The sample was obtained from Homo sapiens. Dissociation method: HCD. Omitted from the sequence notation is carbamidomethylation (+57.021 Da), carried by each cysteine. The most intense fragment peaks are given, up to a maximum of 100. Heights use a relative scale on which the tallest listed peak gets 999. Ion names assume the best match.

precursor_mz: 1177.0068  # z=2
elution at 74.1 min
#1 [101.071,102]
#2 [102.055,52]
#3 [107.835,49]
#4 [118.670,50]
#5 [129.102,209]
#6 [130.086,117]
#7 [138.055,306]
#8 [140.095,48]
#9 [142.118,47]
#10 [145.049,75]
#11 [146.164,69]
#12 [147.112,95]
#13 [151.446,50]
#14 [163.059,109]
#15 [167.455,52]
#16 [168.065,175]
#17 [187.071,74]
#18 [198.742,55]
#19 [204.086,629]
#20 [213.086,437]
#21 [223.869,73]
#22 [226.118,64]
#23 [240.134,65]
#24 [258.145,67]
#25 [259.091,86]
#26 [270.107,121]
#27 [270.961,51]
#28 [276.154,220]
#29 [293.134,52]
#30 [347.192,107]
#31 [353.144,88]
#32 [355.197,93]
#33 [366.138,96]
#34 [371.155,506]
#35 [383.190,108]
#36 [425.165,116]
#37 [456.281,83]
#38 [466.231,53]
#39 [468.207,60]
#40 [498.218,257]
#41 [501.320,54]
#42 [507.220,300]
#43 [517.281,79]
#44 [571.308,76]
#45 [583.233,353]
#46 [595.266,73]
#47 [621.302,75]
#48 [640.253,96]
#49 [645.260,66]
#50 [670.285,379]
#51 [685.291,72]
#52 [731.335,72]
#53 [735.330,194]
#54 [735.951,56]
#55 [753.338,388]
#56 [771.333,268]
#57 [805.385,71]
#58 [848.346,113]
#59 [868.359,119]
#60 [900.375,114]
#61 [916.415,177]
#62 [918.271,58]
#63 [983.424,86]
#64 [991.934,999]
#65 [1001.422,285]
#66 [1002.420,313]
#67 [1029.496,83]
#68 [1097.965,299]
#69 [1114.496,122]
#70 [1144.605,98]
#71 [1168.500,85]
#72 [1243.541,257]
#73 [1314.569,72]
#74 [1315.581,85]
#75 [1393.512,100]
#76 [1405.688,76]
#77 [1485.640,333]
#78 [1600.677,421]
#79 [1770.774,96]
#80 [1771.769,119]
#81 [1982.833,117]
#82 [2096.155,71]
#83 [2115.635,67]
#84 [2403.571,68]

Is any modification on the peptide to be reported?
None to report.

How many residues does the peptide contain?
Its length is 22 residues.

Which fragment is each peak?
y1 +K 147.112, y2 +E 276.154, y3 +A 347.192, y4 +C 507.220, y5 +Y 670.285, y6 +T 771.333, y7 +E 900.375, y8 +T 1001.422, y9 +L 1114.496, y10 +E 1243.541, y11 +A 1314.569, y13 +GN 1485.640, y14 +D 1600.677, y16 +GL 1770.774, y18 +PD 1982.833, y18(2+) 991.934, y20(2+) +PD 1097.965, b4 371.155, b5 +P 468.207, b6 +D 583.233, b7 +G 640.253, b8 +L 753.338, b9 +D 868.359, y1-H2O 129.102, y1-NH3 130.086, y2-H2O 258.145, y8-H2O 983.424, b4-H2O 353.144, b8-H2O 735.330, precursor-NH3(2+) 1168.500, int. PD 213.086, int. GPD 270.107, int. PDGL 383.190, int. PDPD 425.165, int. PDGLD 498.218, int. PDPDGL 595.266, Imm-E 102.055, y8 13C 1002.420, y11 13C 1315.581, y16 13C 1771.769

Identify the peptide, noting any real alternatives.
{"TGPDPDGLDGNAELTETYCAEK": 0.99}

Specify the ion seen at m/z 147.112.
m/z 147.112 corresponds to y1, i.e. the last residue (K), charge 1+.

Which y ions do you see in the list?
y1, y2, y3, y4, y5, y6, y7, y8, y9, y10, y11, y13, y14, y16, y18 and y20.

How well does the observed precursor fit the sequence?
Taking 1177.0105 as the calculated m/z, the error equals -3.1 ppm.

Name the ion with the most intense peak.
The signal at m/z 991.934 corresponds to y18(2+), namely the last 18 residues (PDGLDGNAELTETYCAEK), charge 2+.